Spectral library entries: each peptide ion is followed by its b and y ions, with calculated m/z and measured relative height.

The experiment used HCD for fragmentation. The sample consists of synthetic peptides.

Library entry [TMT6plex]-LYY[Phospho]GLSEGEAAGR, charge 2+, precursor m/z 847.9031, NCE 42
175.119  54 (y1)
232.140  19 (y2)
303.178  21 (y3)
343.254  100 (b1)
374.215  60 (y4)
503.257  8 (y5)
506.318  47 (b2)
560.279  58 (y6)
689.321  12 (y7)
749.347  22 (b3)
776.353  21 (y8)
806.369  33 (b4)
889.437  7 (y9)
919.453  23 (b5)
946.459  20 (y10)
1006.485  5 (b6)
1135.527  4 (b7)
1189.489  5 (y11)
1192.549  7 (b8)
1321.591  4 (b9)
1352.552  9 (y12)

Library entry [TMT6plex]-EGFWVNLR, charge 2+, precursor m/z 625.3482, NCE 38
175.119  100 (y1)
288.203  17 (y2)
359.213  38 (b1)
402.246  10 (y3)
416.234  19 (b2)
501.314  11 (y4)
563.303  75 (b3)
687.394  12 (y5)
749.382  76 (b4)
834.462  6 (y6)
848.450  34 (b5)
891.484  42 (y7)
962.493  36 (b6)
1075.577  12 (b7)

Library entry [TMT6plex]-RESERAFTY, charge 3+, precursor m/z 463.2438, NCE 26
182.081  100 (y1)
193.639  17 (b1^2)
258.161  21 (b2^2)
283.129  33 (y2)
366.198  14 (b4^2)
444.248  14 (b5^2)
479.767  5 (b6^2)
553.301  12 (b7^2)
603.825  31 (b8^2)
657.336  17 (y5)
786.378  5 (y6)
873.410  24 (y7)
1002.453  7 (y8)

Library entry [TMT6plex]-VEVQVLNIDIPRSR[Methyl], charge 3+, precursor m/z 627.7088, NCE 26
189.135  3 (y1)
265.164  6 (y4^2)
321.706  100 (y5^2)
329.239  5 (b1)
379.219  3 (y6^2)
458.281  3 (b2)
492.783  3 (y8^2)
529.320  5 (y4)
549.325  2 (y9^2)
557.350  3 (b3)
662.888  2 (y11^2)
685.408  7 (b4)
712.423  4 (y12^2)
757.432  5 (y6)
784.477  9 (b5)
803.480  2 (b12^2)
846.996  2 (b13^2)
897.561  2 (b6)
1011.604  3 (b7)
1239.715  19 (b9)

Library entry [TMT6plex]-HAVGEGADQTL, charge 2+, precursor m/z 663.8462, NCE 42
132.102  16 (y1)
233.150  19 (y2)
362.203  19 (b5^2)
367.229  65 (b1)
390.714  61 (b6^2)
426.232  6 (b7^2)
438.266  100 (b2)
483.746  17 (b8^2)
537.335  79 (b3)
594.356  28 (b4)
723.399  28 (b5)
780.420  32 (b6)
851.457  13 (b7)
966.484  32 (b8)
1094.543  2 (b9)

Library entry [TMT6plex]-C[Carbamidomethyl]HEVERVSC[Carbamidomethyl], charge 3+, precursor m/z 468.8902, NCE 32
179.048  31 (y1)
264.134  54 (b2^2)
266.081  12 (y2)
328.655  100 (b3^2)
378.189  12 (b4^2)
390.201  21 (b1)
442.710  4 (b5^2)
508.235  3 (y8^2)
520.761  13 (b6^2)
521.250  18 (y4)
527.260  58 (b2)
570.295  8 (b7^2)
613.811  26 (b8^2)
650.293  60 (y5)
656.302  11 (b3)
749.361  76 (y6)
878.404  26 (y7)

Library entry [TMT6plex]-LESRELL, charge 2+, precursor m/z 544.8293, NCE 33
132.102  40 (y1)
245.186  27 (y2)
343.254  33 (b1)
358.219  67 (b4^2)
422.740  93 (b5^2)
472.297  100 (b2)
479.282  93 (b6^2)
559.329  20 (b3)
617.362  93 (y5)
746.404  40 (y6)

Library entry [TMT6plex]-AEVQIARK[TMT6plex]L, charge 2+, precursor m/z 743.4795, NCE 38
301.207  62 (b1)
430.250  100 (b2)
479.324  3 (y6^2)
489.360  41 (y2)
499.303  14 (b7^2)
528.858  53 (y7^2)
529.318  33 (b3)
593.379  7 (y8^2)
645.461  10 (y3)
657.377  62 (b4)
677.932  33 (b8^2)
716.498  22 (y4)
770.461  30 (b5)
829.582  14 (y5)
841.498  18 (b6)
957.641  21 (y6)
997.599  11 (b7)
1056.709  37 (y7)
1185.752  24 (y8)

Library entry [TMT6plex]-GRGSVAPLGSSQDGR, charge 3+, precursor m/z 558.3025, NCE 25
175.119  3 (y1)
222.150  1 (b2^2)
232.140  59 (y2)
294.177  1 (b4^2)
343.711  2 (b5^2)
379.230  11 (b6^2)
427.756  5 (b7^2)
458.728  13 (y9^2)
484.298  10 (b8^2)
494.246  2 (y10^2)
512.809  5 (b9^2)
556.325  3 (b10^2)
562.258  1 (y5)
599.841  3 (b11^2)
649.290  3 (y6)
663.870  2 (b12^2)
686.415  1 (b5)
706.311  9 (y7)
721.383  100 (b13^2)
749.894  3 (b14^2)
757.452  6 (b6)
819.396  3 (y8)
916.448  8 (y9)
987.485  1 (y10)

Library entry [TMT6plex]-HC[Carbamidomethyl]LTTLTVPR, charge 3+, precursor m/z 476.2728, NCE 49
175.119  26 (y1)
184.118  16 (b1^2)
264.134  18 (b2^2)
272.172  35 (y2)
320.676  1 (b3^2)
367.229  100 (b1)
371.240  8 (y3)
472.288  22 (y4)
527.260  30 (b2)
585.372  8 (y5)
640.344  3 (b3)
686.420  5 (y6)
787.467  2 (y7)

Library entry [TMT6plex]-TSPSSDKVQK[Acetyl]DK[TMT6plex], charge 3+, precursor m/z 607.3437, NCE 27
331.208  14 (y3^2)
376.276  33 (y1)
395.237  49 (y4^2)
444.771  15 (y5^2)
466.748  21 (b7^2)
491.303  85 (y2)
516.282  43 (b8^2)
580.311  34 (b9^2)
602.335  9 (b4)
661.408  100 (y3)
665.364  27 (b10^2)
722.878  5 (b11^2)
789.467  68 (y4)
888.535  15 (y5)
932.489  7 (b7)
1031.557  16 (b8)
1159.616  3 (b9)

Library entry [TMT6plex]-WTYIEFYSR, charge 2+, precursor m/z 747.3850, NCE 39
175.119  100 (y1)
262.151  21 (y2)
416.250  71 (b1)
425.214  15 (y3)
489.240  3 (y7^2)
517.297  52 (b2)
572.283  81 (y4)
680.361  82 (b3)
701.325  19 (y5)
793.445  57 (b4)
814.409  19 (y6)
922.487  99 (b5)
977.473  26 (y7)
1069.556  31 (b6)
1078.520  52 (y8)
1232.619  5 (b7)